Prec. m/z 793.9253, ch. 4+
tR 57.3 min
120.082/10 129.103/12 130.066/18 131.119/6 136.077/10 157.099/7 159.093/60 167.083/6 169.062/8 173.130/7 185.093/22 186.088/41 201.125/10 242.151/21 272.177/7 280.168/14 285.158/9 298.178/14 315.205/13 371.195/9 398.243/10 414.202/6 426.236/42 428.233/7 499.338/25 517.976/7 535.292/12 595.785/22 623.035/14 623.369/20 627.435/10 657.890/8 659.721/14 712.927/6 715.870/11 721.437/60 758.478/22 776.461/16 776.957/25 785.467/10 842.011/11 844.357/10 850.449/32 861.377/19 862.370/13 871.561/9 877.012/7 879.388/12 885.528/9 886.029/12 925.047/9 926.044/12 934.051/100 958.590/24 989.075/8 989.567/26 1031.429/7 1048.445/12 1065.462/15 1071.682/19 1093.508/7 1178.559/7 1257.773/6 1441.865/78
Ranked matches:
* ANVENTSYWLQPSLQPSSVISIMKPVRK | 99%
Modified residues: none; Monoisotopic mass: 3171.6751 Da; Precursor mass error: -0.9 ppm; Cleavages seen: 18 of 27; Neutral mass: 3171.672 Da; Termini: one end was not made by the enzyme; Stretches of unproven order: A1-N2, N5-Y8, P16-S17, S18-V19, P25-K28
Marked peaks: 129.103 y1-H2O, 136.077 Y immonium, 157.099 internal-PS-CO, 159.093 W immonium, 167.083 internal-PS-H2O, 169.062 b2-NH3, 173.130 internal-SL-CO, 185.093 internal-PS, 186.088 b2, 201.125 internal-SL, 242.151 internal-LQ, 280.168 internal-PSL-H2O, 285.158 b3, 298.178 internal-PSL, 371.195 internal-PSSV, 414.202 b4, 426.236 internal-LQPS, 428.233 internal-WLQ, 499.338 y4, 623.035 y17³⁺, 623.369 y17³⁺ 13C, 627.435 y5, 712.927 y13-NH3²⁺, 721.437 y13²⁺, 758.478 y6, 776.461 y14-H2O²⁺, 776.957 y14-NH3²⁺, 785.467 y14²⁺, 842.011 y15²⁺, 861.377 b8-H2O, 862.370 b8-NH3, 871.561 y7, 877.012 y16-NH3²⁺, 879.388 b8, 885.528 y16²⁺, 886.029 y16²⁺ 13C, 925.047 y17-H2O²⁺, 934.051 y17²⁺, 958.590 y8, 989.075 y18-H2O²⁺, 989.567 y18-NH3²⁺, 1048.445 b9-NH3, 1065.462 b9, 1071.682 y9, 1178.559 b10, 1257.773 y11, 1441.865 y13

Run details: Proteins were digested with trypsin. How were the spectra acquired? On Orbitrap Exploris 480, using HCD.